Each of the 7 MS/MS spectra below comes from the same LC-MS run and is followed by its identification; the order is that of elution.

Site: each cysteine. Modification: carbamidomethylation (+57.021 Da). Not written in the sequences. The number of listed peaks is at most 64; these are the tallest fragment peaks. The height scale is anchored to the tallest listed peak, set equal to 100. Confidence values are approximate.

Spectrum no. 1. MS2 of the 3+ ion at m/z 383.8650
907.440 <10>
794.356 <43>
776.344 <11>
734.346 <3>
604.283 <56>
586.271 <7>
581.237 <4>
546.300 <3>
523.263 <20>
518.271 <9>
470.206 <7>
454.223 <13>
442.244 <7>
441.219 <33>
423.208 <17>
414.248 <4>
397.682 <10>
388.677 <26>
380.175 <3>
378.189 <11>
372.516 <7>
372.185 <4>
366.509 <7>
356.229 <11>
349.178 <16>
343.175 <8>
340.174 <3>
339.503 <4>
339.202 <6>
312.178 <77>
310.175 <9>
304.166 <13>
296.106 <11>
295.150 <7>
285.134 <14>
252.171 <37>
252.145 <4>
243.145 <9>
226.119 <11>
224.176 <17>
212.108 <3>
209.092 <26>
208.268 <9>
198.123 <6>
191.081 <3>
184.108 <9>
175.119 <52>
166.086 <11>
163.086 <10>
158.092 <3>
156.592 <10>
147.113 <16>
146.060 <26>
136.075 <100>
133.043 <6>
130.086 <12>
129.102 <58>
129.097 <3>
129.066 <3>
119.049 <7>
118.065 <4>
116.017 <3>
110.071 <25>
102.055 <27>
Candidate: NKIW[Trp->Kynurenin]YEHR (90%)
Fragment matches: imm. E (102.055) | imm. H (110.071) | imm. Y (136.075) | y2^2 (156.592) | y1-NH3 (158.092) | y1 (175.119) | y3-H2O^2 (212.108) | b2-NH3 (226.119) | b2 (243.145) | y2-NH3 (295.150) | int(IW[Trp->Kynurenin]) (304.166) | y2 (312.178) | b3-NH3 (339.202) | b3 (356.229) | parent-NH3^3 (378.189) | y5-H2O^2 (388.677) | y5^2 (397.682) | y3-H2O (423.208) | y3 (441.219) | y6^2 (454.223) | y7^2 (518.271) | b4 (546.300) | y4-H2O (586.271) | y4 (604.283) | y5-H2O (776.344) | y5 (794.356) | y6 (907.440)

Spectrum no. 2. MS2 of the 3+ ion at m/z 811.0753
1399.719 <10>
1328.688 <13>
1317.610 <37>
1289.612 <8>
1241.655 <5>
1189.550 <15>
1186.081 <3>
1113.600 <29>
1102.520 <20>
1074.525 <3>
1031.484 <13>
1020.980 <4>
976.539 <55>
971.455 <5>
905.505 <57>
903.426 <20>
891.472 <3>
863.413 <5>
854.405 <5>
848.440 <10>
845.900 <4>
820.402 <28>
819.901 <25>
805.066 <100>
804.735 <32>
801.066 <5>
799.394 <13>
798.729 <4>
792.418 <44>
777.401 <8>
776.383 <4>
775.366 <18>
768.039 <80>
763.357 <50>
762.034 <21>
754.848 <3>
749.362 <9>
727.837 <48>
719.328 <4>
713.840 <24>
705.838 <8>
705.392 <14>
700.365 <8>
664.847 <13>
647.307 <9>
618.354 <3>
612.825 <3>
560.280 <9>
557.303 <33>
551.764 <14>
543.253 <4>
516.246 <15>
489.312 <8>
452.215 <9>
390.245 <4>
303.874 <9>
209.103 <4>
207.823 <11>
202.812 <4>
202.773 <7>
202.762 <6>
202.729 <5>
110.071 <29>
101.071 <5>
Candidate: RASASSSQQQASQHALSSEVSRK selected as M+1 (99%)
Fragment matches: imm. Q (101.071) | imm. H (110.071) | int(HA) (209.103) | y3 (390.245) | b9^2 (452.215) | y4 (489.312) | b10^2 (516.246) | b6-NH3 (543.253) | b11^2 (551.764) | y10^2 (557.303) | b6 (560.280) | y5 (618.354) | b7 (647.307) | y12^2 (664.847) | y13^2 (700.365) | y6 (705.392) | b14-NH3^2 (719.328) | b14^2 (727.837) | b15-NH3^2 (754.848) | b15^2 (763.357) | b8 (775.366) | y7 (792.418) | parent-H2O^3 (804.735) | parent-NH3^3 (805.066) | b16^2 (819.901) | b16^2+i (820.402) | b17-H2O^2 (854.405) | b17^2 (863.413) | b9 (903.426) | y8 (905.505) | b19^2 (971.455) | y9 (976.539) | b20^2 (1020.980) | b10 (1031.484) | a11 (1074.525) | b11 (1102.520) | y10 (1113.600) | b12 (1189.550) | y11 (1241.655) | a13 (1289.612) | b13 (1317.610) | y12 (1328.688) | y13 (1399.719)

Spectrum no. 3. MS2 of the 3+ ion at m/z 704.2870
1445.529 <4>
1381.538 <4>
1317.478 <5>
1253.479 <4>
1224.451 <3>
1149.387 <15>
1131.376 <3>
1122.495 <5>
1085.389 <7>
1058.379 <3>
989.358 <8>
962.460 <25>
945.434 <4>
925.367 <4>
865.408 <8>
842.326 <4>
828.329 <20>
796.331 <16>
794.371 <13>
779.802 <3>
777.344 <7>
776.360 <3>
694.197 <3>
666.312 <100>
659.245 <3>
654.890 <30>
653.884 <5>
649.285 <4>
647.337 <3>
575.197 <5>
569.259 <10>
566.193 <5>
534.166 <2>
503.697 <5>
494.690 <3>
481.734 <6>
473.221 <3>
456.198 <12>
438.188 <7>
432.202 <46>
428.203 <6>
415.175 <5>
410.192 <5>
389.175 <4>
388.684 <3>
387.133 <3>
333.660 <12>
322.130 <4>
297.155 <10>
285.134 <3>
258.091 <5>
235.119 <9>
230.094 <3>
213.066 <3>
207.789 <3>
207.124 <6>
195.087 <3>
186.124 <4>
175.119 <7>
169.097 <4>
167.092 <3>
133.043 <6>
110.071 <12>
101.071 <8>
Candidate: AW[Trp->Kynurenin]GHPCEM[Oxidation]CPAQPHPCR (85%) / something else (15%)
Fragment matches: imm. Q (101.071) | imm. H (110.071) | imm. C(cam) (133.043) | int(GH-CO) (167.092) | int(PA) (169.097) | y1 (175.119) | int(GH) (195.087) | int(HP-CO) (207.124) | int(PC-CO) (230.094) | int(HP) (235.119) | int(PC) (258.091) | y4^2 (285.134) | int(PAQ) (297.155) | y5^2 (333.660) | int(PCE) (387.133) | y6-NH3^2 (389.175) | y3-NH3 (415.175) | a4 (428.203) | y3 (432.202) | b4-H2O (438.188) | b4 (456.198) | y8-NH3^2 (473.221) | y8^2 (481.734) | int(PCEM[Oxidation]) (534.166) | b9-H2O^2 (566.193) | y4 (569.259) | b9^2 (575.197) | y5-NH3 (649.285) | b11^2 (659.245) | y5 (666.312) | int(PCEM[Oxidation]C) (694.197) | y6-NH3 (777.344) | y12^2 (779.802) | y6 (794.371) | y13-CH4SO^2 (796.331) | y13^2 (828.329) | b7 (842.326) | y7 (865.408) | y15^2 (925.367) | y8-NH3 (945.434) | y8 (962.460) | b8 (989.358) | b9-CH4SO (1085.389) | y9 (1122.495) | b9-H2O (1131.376) | b9 (1149.387) | b11-CH4SO (1253.479) | b11 (1317.478) | y11-NH3 (1381.538) | b12 (1445.529)

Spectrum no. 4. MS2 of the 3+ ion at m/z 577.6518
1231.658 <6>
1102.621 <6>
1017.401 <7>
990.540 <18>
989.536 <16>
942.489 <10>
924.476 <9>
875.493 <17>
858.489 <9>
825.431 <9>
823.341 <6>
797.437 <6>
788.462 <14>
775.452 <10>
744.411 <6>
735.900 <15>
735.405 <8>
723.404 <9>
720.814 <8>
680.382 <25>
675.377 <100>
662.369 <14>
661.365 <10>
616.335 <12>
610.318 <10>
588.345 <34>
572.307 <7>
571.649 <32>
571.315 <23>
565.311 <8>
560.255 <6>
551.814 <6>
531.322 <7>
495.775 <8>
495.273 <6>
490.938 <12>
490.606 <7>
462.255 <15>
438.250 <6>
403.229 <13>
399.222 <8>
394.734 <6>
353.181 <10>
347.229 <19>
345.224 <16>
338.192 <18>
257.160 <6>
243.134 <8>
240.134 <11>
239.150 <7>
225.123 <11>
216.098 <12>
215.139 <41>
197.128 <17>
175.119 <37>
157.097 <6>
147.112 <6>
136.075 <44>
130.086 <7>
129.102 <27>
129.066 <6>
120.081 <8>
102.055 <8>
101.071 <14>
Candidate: ELQKEINSLSGKLDR selected as M+1 (99%)
Fragment matches: imm. Q (101.071) | a1 (102.055) | y1 (175.119) | a2 (215.139) | b2-H2O (225.123) | b2 (243.134) | y4-H2O^2 (257.160) | y6^2 (338.192) | b3-H2O (353.181) | y7^2 (394.734) | y3 (403.229) | y8^2 (438.250) | y9^2 (495.273) | y9^2+i (495.775) | y4 (531.322) | y10^2 (551.814) | parent-H2O^3 (571.315) | parent-NH3^3 (571.649) | y5 (588.345) | b5-H2O (610.318) | y11^2 (616.335) | y6 (675.377) | y12^2 (680.382) | b6-H2O (723.404) | y13-H2O^2 (735.405) | y13-NH3^2 (735.900) | y13^2 (744.411) | y7 (788.462) | y8 (875.493) | b8-H2O (924.476) | b8 (942.489) | y9 (989.536) | y9+i (990.540) | y10 (1102.621) | y11 (1231.658)

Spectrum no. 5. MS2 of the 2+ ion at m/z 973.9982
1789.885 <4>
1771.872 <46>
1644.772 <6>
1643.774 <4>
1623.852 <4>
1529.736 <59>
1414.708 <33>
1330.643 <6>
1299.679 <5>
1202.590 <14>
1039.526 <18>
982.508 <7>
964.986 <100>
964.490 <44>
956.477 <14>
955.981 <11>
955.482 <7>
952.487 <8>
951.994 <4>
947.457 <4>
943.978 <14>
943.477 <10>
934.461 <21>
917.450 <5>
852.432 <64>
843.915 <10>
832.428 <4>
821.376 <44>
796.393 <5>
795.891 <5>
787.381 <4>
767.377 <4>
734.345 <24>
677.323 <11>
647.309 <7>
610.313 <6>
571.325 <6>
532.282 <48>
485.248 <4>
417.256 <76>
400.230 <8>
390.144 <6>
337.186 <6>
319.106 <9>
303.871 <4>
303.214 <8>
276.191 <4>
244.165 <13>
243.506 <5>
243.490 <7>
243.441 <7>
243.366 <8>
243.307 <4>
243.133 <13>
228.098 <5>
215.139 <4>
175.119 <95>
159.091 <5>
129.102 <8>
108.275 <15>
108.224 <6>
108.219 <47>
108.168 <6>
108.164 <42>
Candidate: IELGWQYGPVRDDNKR selected as M+1 (99%)
Fragment matches: imm. W (159.091) | y1 (175.119) | a2 (215.139) | b2 (243.133) | y2 (303.214) | y3-NH3 (400.230) | y3 (417.256) | int(LGWQ) (485.248) | y4 (532.282) | y10^2 (610.313) | y5 (647.309) | y12^2 (767.377) | y13-NH3^2 (787.381) | y13^2 (795.891) | y13^2+i (796.393) | y14-NH3^2 (843.915) | y14^2 (852.432) | b8 (947.457) | parent-H2O^2 (964.490) | parent-NH3^2 (964.986) | y8-NH3 (982.508) | y9-NH3 (1039.526) | y10-NH3 (1202.590) | b11 (1299.679) | y11-NH3 (1330.643) | b12 (1414.708) | b13 (1529.736) | b14 (1643.774) | b14+i (1644.772) | b15 (1771.872)

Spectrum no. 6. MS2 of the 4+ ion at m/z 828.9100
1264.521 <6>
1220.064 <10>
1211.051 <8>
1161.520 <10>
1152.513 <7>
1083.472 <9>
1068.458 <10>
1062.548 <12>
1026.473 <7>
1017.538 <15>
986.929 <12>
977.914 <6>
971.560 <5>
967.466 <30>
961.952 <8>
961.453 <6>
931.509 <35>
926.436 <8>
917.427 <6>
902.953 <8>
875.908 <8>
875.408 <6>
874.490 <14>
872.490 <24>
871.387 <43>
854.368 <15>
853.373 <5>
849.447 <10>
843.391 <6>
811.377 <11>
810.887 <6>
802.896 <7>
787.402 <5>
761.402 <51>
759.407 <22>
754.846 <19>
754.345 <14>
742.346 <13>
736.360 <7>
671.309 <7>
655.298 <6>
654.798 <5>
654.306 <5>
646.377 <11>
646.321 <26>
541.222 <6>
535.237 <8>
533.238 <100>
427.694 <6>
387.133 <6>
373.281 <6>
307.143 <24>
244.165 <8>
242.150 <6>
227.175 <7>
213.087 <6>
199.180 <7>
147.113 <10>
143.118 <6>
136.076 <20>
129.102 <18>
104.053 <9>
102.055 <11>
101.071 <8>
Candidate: AMKDGVHDIPEDAQLETAENSSVIIIPECK selected as M+3 (85%) / something else (15%)
Fragment matches: imm. Q (101.071) | imm. E (102.055) | imm. M (104.053) | y1-H2O (129.102) | y1 (147.113) | y2 (307.143) | int(PEC) (387.133) | b8^2 (427.694) | y4 (533.238) | int(PEDAQ) (541.222) | y5 (646.321) | int(PEDAQL) (654.306) | b12^2 (654.798) | b12^2+i (655.298) | b14^2 (754.345) | b14^2+i (754.846) | y6 (759.407) | b15^2 (810.887) | y7 (872.490) | b16^2 (875.408) | b16^2+i (875.908) | b17-NH3^2 (917.427) | b18^2 (961.453) | b18^2+i (961.952) | b9 (967.466) | y8 (971.560) | b22-NH3^2 (1161.520) | b23-NH3^2 (1211.051)

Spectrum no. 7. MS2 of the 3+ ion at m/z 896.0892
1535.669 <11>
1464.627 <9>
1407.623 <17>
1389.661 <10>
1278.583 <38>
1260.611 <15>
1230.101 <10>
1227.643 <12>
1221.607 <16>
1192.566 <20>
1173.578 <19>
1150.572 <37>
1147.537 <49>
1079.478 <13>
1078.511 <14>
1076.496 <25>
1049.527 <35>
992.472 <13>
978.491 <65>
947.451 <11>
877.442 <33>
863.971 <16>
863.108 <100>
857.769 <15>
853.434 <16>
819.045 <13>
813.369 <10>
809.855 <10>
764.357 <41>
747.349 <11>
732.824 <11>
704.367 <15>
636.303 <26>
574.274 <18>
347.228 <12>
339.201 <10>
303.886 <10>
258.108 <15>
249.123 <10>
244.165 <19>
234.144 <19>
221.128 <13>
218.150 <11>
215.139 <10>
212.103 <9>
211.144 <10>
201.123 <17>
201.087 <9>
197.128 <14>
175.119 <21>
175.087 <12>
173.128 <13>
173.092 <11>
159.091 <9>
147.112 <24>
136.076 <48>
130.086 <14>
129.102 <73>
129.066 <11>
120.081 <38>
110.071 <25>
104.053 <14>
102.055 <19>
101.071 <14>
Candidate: FTEGLRNEEAMEGATATLQCELSK selected as M+1 (99%)
Fragment matches: imm. Q (101.071) | imm. E (102.055) | imm. M (104.053) | imm. F (120.081) | int(GA) (129.066) | y1-H2O (129.102) | y1-NH3 (130.086) | y1 (147.112) | int(AT) (173.092) | int(LS-CO) (173.128) | int(TL-H2O) (197.128) | int(EA) (201.087) | int(LS) (201.123) | int(TL) (215.139) | a2 (221.128) | y2 (234.144) | b2 (249.123) | int(EGA) (258.108) | y3 (347.228) | b10^2 (574.274) | y5 (636.303) | b6 (704.367) | b13^2 (732.824) | y6 (764.357) | b15-H2O^2 (809.855) | y7 (877.442) | b8 (947.451) | y8 (978.491) | y9 (1049.527) | b9 (1076.496) | b10 (1147.537) | y10 (1150.572) | y11 (1221.607) | y12-H2O (1260.611) | b11 (1278.583) | y13-H2O (1389.661) | b12 (1407.623) | b13 (1464.627) | b14 (1535.669)

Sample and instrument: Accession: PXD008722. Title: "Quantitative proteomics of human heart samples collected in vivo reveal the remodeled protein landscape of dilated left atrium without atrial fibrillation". The sample derives from Homo sapiens. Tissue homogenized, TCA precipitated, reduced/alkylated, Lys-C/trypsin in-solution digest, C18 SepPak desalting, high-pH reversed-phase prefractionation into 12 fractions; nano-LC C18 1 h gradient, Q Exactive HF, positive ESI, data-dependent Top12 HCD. Sample conditions: material: right atrium biopsy; clinical group: mitral valve regurgitation; fraction: 1. The enzyme used for digestion was trypsin. For these spectra the fragmentation method was HCD.